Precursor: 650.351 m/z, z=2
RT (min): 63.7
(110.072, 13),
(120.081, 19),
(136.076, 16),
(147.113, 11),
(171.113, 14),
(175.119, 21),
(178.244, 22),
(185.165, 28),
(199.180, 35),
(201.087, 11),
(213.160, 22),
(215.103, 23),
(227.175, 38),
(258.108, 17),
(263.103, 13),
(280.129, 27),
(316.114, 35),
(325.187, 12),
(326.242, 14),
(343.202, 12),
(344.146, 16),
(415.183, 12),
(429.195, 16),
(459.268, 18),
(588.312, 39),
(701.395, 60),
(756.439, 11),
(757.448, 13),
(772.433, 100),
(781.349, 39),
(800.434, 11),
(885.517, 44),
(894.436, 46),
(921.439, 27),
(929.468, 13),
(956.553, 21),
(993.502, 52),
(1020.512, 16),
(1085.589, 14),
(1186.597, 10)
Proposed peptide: VDEALAIEAAAAR
Posterior probability: 99%
Alternatives: none close
Modified residues: none; Elemental formula: C55H94N16O20; Calculated monoisotopic mass: 1298.6830 Da; Organism: Moorella thermoacetica; Neutral mass: 1298.687 Da; Stretches of unproven order: V1-D2
Assignments:
| m/z | ion |
|---|---|
| 175.119 | y1+ |
| 215.103 | b2+ |
| 316.114 | int. DEA |
| 344.146 | b3+ |
| 415.183 | b4+ |
| 459.268 | y5+ |
| 588.312 | y6+ |
| 701.395 | y7+ |
| 772.433 | y8+ |
| 885.517 | y9+ |
| 956.553 | y10+ |
| 1085.589 | y11+ |

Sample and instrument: The sample analysed here came from Moorella thermoacetica ATCC 39073. Sample details: strain: ATCC 39073. The proteins underwent trypsin digestion. Spectra were recorded on Orbitrap Fusion Lumos using HCD fragmentation.